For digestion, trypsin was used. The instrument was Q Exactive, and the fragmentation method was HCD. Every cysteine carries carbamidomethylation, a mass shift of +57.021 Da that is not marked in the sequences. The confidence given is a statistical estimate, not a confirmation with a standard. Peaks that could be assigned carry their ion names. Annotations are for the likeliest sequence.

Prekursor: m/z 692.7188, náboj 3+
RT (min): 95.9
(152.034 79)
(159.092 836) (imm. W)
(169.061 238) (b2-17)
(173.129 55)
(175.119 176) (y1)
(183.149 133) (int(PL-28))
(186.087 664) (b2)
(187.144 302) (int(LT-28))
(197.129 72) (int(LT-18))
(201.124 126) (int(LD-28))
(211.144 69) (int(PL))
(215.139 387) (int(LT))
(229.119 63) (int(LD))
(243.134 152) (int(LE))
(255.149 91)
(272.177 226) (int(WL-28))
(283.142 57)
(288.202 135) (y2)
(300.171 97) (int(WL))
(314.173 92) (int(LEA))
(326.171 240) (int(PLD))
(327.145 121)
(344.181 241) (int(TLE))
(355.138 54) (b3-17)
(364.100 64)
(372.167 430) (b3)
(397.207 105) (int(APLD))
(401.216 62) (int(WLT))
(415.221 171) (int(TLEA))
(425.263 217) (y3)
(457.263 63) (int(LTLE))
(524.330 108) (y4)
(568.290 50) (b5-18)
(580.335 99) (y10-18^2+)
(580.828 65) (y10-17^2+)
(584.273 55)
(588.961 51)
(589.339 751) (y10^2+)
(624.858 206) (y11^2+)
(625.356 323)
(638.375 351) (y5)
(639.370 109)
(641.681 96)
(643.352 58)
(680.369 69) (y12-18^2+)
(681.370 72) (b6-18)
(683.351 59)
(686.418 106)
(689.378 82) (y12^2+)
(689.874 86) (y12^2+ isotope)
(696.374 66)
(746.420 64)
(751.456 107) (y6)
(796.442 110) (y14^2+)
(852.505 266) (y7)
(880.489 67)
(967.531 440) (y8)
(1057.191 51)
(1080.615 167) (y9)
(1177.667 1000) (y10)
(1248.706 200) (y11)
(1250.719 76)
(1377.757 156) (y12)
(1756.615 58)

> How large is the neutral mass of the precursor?
Neutral mass = 3 × (m/z − 1.00728) = 2075.135 Da.

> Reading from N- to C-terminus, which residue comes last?
Arginine, R.

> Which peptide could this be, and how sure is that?
GQWLTLEAPLDTINVHLR (confidence 0.99)

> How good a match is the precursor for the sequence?
Expected m/z 692.7127; deviation +8.8 ppm.

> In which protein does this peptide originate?
Lysosomal alpha-glucosidase (Gaa, P70699), residues 803 to 820.

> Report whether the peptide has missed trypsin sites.
No site was missed.

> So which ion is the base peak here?
It is y10 at m/z 1177.667: the last 10 residues (PLDTINVHLR), charge 1+.